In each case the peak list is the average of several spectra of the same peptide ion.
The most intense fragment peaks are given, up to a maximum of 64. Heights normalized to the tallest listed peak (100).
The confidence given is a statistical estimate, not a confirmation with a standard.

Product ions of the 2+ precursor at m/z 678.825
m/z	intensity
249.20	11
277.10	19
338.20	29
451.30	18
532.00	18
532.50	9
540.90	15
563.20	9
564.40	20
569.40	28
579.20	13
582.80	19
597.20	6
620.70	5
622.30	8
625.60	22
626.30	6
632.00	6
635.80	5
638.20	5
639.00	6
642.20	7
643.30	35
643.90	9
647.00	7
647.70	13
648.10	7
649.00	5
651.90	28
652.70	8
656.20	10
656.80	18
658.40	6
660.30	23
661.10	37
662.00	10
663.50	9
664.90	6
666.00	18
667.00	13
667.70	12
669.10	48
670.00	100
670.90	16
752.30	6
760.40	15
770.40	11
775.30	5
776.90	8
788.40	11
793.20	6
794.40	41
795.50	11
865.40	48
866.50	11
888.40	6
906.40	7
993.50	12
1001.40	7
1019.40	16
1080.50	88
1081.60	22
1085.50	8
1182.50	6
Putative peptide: FESQADDLIYR - confident
PTMs: none
Formula: C60H89N15O21
Theoretical neutral mass: 1355.6357 Da
Cleavages seen: 8 of 10
From protein: AP-1 complex subunit gamma-1 (apl4, Q9UU81)
Location: 240-250
Stretches of unproven order: F1-E2
Fragment assignments: 670.00 -> precursor-H2O 2+, 1080.50 -> y9, 865.40 -> y7, 794.40 -> y6, 338.20 -> y2, 660.30 -> b6-H2O, 1081.60 -> y9 M+1, 564.40 -> y4, 277.10 -> b2, 451.30 -> y3, 1019.40 -> b9, 540.90 -> y9 2+, 993.50 -> y8, 249.20 -> a2, 795.50 -> y6 M+1, 866.50 -> y7 M+1, 563.20 -> b5, 906.40 -> b8, 1001.40 -> b9-H2O, 1182.50 -> b10, 793.20 -> b7, 888.40 -> b8-H2O, 775.30 -> b7-H2O

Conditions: Source organism: Schizosaccharomyces pombe. The technique used to fragment the peptides was CID. Expect fragment mass errors of up to 0.5 m/z.